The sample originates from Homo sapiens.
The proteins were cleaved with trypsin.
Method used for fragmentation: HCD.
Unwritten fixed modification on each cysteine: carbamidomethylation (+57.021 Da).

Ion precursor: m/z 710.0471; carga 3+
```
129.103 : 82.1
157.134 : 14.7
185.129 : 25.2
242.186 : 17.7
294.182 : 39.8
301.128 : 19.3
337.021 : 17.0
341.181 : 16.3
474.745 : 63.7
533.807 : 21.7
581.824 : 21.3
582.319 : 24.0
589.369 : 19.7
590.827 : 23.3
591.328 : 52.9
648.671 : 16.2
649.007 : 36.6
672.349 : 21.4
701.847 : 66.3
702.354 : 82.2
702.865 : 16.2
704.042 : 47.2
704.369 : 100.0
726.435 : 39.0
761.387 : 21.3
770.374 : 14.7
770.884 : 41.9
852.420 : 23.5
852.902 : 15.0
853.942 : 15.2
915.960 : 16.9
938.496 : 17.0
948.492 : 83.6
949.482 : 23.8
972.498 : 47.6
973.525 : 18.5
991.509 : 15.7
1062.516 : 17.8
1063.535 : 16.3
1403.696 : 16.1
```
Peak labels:
294.182: y_2 +FK
948.492: y_8
474.745: y_8(2+)
1062.516: y_9 +N
701.847: y_12(2+) +PDK
770.374: y_13(2+) +H
915.960: y_15(2+) +KY
972.498: y_16(2+) +L
648.671: y_16(3+)
672.349: y_17(3+) +A
185.129: b_2 +LA
589.369: b_5 +LKY
726.435: b_6 +H
938.496: b_8 +PD
533.807: b_9(2+) +K
590.827: b_10(2+) +N
853.942: b_15(2+)
991.509: b_17(2+) +KF
129.103: y_1-H2O
761.387: y_13-H2O(2+)
581.824: b_10-H2O(2+)
582.319: b_10-NH3(2+)
157.134: a_2
704.042: prec-H2O(3+)
704.369: prec-NH3(3+)
242.186: int. LK
301.128: int. YH
341.181: int. PDK
649.007: y_16(3+) isotope
702.354: y_12(2+) isotope
Sequence: LALKYHPDKNPNEGEKFK
Assignment confidence: 99%
Formula: C97H150N26O28 | Precursor error: +3.8 ppm | Explained intensity: 81% | Cleavages seen: 11 of 17 | Taxon: Homo sapiens | Neutral mass: 2127.119 Da